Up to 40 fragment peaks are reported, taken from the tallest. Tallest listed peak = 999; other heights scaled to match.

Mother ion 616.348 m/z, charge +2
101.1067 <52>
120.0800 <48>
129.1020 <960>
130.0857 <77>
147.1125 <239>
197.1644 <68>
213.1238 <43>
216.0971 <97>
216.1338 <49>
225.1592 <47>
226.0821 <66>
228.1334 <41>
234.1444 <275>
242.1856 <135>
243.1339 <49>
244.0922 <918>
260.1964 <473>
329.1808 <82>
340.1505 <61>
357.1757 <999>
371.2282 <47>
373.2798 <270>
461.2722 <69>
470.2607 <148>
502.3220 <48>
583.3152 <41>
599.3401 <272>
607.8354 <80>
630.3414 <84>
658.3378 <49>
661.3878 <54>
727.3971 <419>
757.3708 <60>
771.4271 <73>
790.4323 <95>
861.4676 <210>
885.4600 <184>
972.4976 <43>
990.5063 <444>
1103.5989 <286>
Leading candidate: KLEAESLNISK - high, 99%
Mods: none
Molecular formula: C53H94N14O19
Theoretical neutral mass: 1230.6820 Da
Bonds covered: 10 of 10
Residues the ladder does not order: none
Labelled peaks: 101.1067 = a1 | 129.1020 = y1-H2O | 130.0857 = y1-NH3 | 147.1125 = y1 | 216.1338 = y2-H2O | 225.1592 = b2-NH3 | 234.1444 = y2 | 242.1856 = b2 | 371.2282 = b3 | 461.2722 = y4 | 607.8354 = precursor-NH3 2+ | 630.3414 = a6 | 658.3378 = b6 | 661.3878 = y6 | 771.4271 = b7 | 790.4323 = y7 | 861.4676 = y8 | 885.4600 = b8 | 972.4976 = y9-H2O | 990.5063 = y9 | 1103.5989 = y10

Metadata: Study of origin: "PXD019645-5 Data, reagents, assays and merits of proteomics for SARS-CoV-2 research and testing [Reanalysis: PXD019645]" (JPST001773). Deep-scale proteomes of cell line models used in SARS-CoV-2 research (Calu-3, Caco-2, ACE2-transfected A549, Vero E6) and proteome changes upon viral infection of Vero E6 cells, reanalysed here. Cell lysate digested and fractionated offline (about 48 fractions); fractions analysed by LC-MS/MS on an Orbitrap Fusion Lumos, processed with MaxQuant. Peptides were generated by digestion with trypsin. Acquired on Orbitrap Fusion Lumos.